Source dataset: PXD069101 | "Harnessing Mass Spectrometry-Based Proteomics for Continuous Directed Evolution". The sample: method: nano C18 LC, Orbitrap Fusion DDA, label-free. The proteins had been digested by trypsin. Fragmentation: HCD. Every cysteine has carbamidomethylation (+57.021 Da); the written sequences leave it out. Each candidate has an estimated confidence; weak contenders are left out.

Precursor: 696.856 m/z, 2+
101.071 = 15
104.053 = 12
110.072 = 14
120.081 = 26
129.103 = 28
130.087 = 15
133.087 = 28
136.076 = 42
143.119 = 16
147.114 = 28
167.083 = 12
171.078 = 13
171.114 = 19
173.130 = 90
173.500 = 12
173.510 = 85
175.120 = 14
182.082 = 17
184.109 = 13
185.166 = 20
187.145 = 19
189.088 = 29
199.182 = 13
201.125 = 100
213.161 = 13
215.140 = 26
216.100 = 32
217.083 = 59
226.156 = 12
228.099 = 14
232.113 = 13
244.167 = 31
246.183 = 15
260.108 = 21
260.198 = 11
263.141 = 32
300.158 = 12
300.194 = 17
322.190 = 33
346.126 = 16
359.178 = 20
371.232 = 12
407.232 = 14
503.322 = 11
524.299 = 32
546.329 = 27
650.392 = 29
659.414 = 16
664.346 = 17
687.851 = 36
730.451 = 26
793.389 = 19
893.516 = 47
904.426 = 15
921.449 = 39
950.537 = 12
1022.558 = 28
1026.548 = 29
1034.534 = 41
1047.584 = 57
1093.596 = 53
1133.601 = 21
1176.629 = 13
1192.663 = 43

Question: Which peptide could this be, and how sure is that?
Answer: QMVIQEVQDFR
Confidence: 0.99

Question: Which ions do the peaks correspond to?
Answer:
y8	1034.534
y7	921.449
precursor-18(2+)	687.851
y2	322.190
imm F	120.081
y9	1133.601
b2	260.108
b3	359.178
y6	793.389
y5	664.346
a1	101.071
y7-17	904.426
y1	175.120
a2	232.113
imm M	104.053